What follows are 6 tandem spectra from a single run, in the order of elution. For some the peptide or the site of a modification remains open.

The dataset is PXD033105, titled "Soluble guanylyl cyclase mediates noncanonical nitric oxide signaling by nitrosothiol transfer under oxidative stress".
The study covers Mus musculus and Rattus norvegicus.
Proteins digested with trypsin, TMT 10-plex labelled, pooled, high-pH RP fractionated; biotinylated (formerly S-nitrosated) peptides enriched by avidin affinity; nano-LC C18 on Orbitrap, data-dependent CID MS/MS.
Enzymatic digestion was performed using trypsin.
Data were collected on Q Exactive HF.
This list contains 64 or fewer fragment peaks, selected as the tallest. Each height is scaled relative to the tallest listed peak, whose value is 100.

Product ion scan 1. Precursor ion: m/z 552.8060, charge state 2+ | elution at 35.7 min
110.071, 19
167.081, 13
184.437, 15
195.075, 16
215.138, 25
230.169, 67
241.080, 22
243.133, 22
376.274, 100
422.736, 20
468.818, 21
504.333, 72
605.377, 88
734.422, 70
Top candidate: [+42.0106]-SLASGPSSK[+229.1629]
Confidence: 55%
Runners-up: another sequence or form (confidence 45%)
Peak annotations: 376.274 (y1), 243.133 (b2), 422.736 (y7-18^2+), 215.138 (a2), 230.169 (intact tag)

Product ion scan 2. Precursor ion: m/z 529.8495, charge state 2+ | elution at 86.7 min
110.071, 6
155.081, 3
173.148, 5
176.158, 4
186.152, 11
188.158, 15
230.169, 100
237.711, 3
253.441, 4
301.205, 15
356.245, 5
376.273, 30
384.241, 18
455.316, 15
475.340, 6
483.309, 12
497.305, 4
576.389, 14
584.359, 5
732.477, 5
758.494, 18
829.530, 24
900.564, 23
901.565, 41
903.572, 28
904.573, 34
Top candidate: no confident match

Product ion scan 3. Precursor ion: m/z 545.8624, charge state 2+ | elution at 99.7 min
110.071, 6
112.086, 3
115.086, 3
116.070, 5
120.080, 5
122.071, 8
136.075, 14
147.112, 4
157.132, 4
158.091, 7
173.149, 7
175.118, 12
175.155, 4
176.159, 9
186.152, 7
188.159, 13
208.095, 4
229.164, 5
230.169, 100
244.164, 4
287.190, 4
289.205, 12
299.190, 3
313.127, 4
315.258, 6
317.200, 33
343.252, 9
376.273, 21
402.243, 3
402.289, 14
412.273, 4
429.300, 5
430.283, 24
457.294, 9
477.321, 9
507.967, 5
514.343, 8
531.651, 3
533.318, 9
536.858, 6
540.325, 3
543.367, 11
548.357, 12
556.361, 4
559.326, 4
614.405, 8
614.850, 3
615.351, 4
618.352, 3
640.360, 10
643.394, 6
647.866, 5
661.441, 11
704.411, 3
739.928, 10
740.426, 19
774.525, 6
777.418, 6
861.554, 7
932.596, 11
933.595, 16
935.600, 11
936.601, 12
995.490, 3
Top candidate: no peptide assigned

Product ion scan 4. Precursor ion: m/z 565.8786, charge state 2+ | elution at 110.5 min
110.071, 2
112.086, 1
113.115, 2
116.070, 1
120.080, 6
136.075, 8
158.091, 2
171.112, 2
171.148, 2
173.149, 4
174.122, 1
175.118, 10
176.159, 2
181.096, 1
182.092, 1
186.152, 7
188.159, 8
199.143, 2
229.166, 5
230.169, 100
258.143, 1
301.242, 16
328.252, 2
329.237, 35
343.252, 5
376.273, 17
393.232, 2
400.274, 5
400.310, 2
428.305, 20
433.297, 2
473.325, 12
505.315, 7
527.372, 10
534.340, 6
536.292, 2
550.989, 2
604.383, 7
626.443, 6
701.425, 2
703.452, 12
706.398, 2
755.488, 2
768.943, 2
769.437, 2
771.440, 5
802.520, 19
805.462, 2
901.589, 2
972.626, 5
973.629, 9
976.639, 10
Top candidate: not identified

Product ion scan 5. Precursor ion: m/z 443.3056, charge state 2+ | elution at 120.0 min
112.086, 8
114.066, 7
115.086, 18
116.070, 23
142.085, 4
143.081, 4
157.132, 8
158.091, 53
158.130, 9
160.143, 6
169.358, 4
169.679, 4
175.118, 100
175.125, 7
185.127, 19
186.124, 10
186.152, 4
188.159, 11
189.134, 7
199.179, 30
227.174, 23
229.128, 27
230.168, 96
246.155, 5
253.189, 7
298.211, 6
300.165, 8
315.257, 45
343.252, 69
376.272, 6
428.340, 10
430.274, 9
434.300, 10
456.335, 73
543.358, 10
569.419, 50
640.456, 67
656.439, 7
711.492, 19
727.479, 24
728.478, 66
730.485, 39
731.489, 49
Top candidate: not identified

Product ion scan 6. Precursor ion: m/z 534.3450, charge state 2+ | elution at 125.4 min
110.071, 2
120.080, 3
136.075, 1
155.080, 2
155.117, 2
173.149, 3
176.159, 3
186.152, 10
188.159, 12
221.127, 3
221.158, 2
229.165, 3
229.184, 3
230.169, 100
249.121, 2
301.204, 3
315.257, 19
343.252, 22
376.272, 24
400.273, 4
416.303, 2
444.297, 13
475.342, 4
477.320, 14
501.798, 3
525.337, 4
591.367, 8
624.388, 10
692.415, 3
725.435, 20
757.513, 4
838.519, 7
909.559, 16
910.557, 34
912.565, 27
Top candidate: not identified